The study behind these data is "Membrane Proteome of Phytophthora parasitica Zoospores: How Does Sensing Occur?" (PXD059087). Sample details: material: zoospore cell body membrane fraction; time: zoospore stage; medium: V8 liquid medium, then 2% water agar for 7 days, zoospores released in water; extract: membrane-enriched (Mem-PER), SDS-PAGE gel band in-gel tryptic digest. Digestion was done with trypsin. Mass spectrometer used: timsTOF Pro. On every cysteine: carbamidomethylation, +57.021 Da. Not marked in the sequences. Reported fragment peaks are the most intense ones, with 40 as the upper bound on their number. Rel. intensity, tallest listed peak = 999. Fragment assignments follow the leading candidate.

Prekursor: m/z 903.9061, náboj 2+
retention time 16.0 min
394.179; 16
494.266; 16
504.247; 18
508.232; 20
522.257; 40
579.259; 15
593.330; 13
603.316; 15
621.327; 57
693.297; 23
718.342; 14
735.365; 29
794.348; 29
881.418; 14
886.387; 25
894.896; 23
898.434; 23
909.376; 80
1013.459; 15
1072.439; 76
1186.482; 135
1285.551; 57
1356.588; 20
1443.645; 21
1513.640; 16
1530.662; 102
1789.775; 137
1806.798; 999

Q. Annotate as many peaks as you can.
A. 394.179 is y3; 579.259 is y5; 693.297 is y6; 794.348 is y7; 909.376 is y8; 1072.439 is y9; 1186.482 is y10; 1285.551 is y11; 1356.588 is y12; 1530.662 is y14; 522.257 is b5; 621.327 is b6; 735.365 is b7; 898.434 is b8; 1013.459 is b9; 504.247 is b5-18; 603.316 is b6-18; 718.342 is b7-17; 494.266 is a5; 593.330 is a6; 894.896 is parent-18^2; 1806.798 is parent

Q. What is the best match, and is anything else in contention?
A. YLSSAVNYDTNANSCK - almost certain, 99%